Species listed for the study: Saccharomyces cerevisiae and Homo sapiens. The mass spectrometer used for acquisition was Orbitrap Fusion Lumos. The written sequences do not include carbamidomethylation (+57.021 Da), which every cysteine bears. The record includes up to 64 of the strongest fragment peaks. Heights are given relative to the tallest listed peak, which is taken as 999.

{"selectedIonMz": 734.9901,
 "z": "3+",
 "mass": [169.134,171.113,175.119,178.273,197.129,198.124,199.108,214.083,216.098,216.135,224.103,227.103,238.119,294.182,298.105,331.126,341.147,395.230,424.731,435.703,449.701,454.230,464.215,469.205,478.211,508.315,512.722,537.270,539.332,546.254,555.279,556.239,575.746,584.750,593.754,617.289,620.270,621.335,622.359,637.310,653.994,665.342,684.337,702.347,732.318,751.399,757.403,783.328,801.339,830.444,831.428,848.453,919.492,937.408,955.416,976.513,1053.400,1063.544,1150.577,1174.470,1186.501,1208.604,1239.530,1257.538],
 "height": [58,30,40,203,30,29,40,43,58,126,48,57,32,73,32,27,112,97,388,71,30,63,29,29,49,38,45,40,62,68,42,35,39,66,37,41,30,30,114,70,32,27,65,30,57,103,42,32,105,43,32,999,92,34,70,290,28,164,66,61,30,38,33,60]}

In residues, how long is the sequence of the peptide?
Length: 21 residues.

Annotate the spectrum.
199.108 [b2-NH3] | 216.098 [int. SQ] | 216.135 [b2] | 227.103 [int. PE] | 294.182 [y2] | 331.126 [int. SQD] | 341.147 [int. PEN] | 395.230 [y3] | 424.731 [y7^2] | 449.701 [b9-H3PO4^2] | 454.230 [int. PENL] | 478.211 [b10-H3PO4^2] | 508.315 [y4] | 546.254 [b5] | 555.279 [int. PENLT] | 593.754 [b13-H3PO4^2] | 617.289 [b6] | 622.359 [y5] | 702.347 [int. PENLTF] | 732.318 [b7] | 751.399 [y6] | 801.339 [b8-H3PO4] | 830.444 [y7-H2O] | 831.428 [y7-NH3] | 848.453 [y7] | 919.492 [y8] | 976.513 [y9] | 1053.400 [b10] | 1063.544 [y10] | 1150.577 [y11] | 1186.501 [b13-H3PO4] | 1257.538 [b14-H3PO4]

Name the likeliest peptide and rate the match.
SKSQDADS[+79.9663]PGSSGAPENLTFK [99%]

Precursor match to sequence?
m/z (calc) = 734.9899; error = +0.3 ppm.